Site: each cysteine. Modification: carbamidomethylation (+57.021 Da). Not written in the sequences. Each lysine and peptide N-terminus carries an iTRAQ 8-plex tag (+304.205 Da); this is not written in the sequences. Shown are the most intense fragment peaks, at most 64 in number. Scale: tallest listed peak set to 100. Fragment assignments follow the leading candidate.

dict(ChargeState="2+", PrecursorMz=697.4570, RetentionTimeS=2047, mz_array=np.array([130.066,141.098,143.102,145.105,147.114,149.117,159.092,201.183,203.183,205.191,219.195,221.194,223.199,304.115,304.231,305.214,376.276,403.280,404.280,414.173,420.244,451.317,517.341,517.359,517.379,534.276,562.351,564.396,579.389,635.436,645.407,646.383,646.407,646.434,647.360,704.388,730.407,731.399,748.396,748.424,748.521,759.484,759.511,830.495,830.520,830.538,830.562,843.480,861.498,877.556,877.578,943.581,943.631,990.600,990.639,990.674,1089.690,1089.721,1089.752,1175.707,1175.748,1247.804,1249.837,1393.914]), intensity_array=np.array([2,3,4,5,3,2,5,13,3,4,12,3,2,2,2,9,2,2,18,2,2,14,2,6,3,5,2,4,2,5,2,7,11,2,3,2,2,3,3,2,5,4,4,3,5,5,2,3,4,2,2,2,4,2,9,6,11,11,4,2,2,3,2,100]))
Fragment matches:
451.317,y1 +K
564.396,y2 +L
635.436,y3 +A
748.521,y4 +L
877.556,y5 +E
990.639,y6 +L
404.280,b1 +V
517.359,b2 +L
646.407,b3 +E
759.484,b4 +L
830.520,b5 +A
376.276,a1
1393.914,p
Possible sequences:
  VLELALK - 0.65
  VLEIAIK - 0.30
Leucine and isoleucine cannot be told apart here.
Precursor neutral mass: 1392.899 Da

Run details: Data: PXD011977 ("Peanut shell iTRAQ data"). The origin of the sample is Arachis hypogaea. Sample details: run type: fraction series; material: shell; extract: high-pH reversed-phase peptide fraction; itraq channels: mixed treatment conditions. The peptides result from digestion with trypsin. Spectra from TripleTOF 5600.